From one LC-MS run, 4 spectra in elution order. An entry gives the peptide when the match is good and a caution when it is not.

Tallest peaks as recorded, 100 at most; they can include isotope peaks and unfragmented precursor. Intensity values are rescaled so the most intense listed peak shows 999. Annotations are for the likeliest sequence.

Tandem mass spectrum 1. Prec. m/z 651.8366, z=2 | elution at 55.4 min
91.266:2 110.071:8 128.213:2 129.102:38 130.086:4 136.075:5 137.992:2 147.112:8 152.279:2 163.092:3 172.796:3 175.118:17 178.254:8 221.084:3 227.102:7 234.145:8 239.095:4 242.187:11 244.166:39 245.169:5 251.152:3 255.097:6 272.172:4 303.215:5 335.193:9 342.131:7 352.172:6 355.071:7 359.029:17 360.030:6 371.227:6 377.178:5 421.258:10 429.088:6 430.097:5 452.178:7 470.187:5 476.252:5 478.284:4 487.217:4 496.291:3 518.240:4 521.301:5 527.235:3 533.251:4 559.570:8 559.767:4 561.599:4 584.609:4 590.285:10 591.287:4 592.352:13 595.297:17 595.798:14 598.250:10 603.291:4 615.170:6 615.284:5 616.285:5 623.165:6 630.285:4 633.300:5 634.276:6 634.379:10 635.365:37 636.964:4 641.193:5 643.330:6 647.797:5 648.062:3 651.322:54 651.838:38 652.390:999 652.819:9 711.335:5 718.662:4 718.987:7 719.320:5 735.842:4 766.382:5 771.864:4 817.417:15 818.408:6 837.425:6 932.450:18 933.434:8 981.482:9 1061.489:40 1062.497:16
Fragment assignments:
  175.118 y1 +R
  377.178 y3 +SD
  476.252 y4 +V
  590.285 y5 +N
  817.417 y7 +NI
  932.450 y8 +N[Deamidated]
  1061.489 y9 +E
  595.297 y10++ +K
  242.187 b2 +LK
  371.227 b3 +E
  643.330 parent-NH3++
  651.838 parent++
  487.217 internal KEN[Deamidated]N
  591.287 y5 iso1
  595.798 y10++ iso1
  1062.497 y9 iso1
Peptide candidates:
1. LKEN[Deamidated]NINVSDR	90%
2. LKENN[Deamidated]INVSDR	5%
Chemical formula: C53H91N17O21

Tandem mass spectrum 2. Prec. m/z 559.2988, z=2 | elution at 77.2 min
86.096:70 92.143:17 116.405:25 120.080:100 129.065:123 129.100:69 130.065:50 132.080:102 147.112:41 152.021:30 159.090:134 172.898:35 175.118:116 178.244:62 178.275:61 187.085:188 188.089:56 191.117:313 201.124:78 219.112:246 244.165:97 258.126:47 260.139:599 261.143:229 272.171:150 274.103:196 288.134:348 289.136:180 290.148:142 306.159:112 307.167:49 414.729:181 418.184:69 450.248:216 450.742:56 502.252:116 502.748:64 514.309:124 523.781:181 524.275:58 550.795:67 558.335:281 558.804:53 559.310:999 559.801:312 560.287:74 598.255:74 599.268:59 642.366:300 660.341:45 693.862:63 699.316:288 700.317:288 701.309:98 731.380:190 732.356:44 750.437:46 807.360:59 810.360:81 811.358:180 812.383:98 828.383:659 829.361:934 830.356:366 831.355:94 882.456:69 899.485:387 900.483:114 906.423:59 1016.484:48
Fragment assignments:
  175.118 y1 +R
  272.171 y2 +P
  514.309 y4 +NK
  642.366 y5 +Q
  414.729 y6++ +W
  899.485 y7 +A
  450.248 y7++
  523.781 y8++ +F
  219.112 b2 +AF
  290.148 b3 +A
  882.456 y7-NH3
  701.309 b6-NH3
  191.117 a2
  120.080 Imm-F
  159.090 Imm-W
  900.483 y7 iso1
Peptide candidates:
1. AFAWQNKPR	99%
Chemical formula: C52H76N16O12 | Termini: one end was not made by the enzyme

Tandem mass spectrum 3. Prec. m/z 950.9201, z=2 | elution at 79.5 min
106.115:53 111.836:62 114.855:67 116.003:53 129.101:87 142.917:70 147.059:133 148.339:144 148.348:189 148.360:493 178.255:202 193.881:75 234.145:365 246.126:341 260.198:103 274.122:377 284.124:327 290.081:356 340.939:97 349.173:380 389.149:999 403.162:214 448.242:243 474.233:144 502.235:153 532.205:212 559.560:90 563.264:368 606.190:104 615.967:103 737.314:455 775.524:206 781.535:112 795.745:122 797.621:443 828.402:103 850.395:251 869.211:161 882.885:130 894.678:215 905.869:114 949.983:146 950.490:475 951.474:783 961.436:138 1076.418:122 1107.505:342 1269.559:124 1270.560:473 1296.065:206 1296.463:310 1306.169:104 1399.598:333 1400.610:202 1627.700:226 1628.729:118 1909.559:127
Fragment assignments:
  234.145 y2 +SK
  349.173 y3 +D
  448.242 y4 +V
  563.264 y5 +N[+0.9840]
  737.314 y6 +C[+71.0371]
  850.395 y7 +L
  1107.505 y9 +EQ
  1270.560 y10 +Y
  1399.598 y11 +E
  1627.700 y13 +DI
  274.122 b2 +VC[+71.0371]
  389.149 b3 +D
  502.235 b4 +I
  129.101 y1-H2O
  961.436 y8-NH3
  246.126 a2
  290.081 internal C[+71.0371]D
  403.162 internal C[+71.0371]DI
  532.205 internal C[+71.0371]DIE
  1400.610 y11 iso1
Peptide candidates:
1. VC[+71.0371]DIEYEQLC[+71.0371]N[+0.9840]VDSK	90%

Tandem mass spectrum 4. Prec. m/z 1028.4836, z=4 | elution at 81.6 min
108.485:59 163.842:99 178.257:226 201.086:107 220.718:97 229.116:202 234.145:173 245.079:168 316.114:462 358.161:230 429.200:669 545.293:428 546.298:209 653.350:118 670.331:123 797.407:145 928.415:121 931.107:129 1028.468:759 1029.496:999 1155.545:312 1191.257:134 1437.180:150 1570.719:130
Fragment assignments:
  234.145 y2 +SK
  545.293 y5 +PVD
  1155.545 y11
  229.116 b2 +ID
  358.161 b3 +E
  429.200 b4 +A
  201.086 internal EA
  245.079 internal DE
  316.114 internal DEA
  546.298 y5 iso1
Peptide candidates:
1. IDEALPAESELAPSRN[Deamidated]GSVSEANSDTNSIASTVHDPVDSK	40%
2. IDEALPAESELAPSRNGSVSEAN[Deamidated]SDTNSIASTVHDPVDSK	10%
3. IDEALPAESELAPSRNGSVSEANSDTN[Deamidated]SIASTVHDPVDSK	10%

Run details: The sample: organism: Saccharomyces cerevisiae. Digest: trypsin. The peptide ions were fragmented by HCD.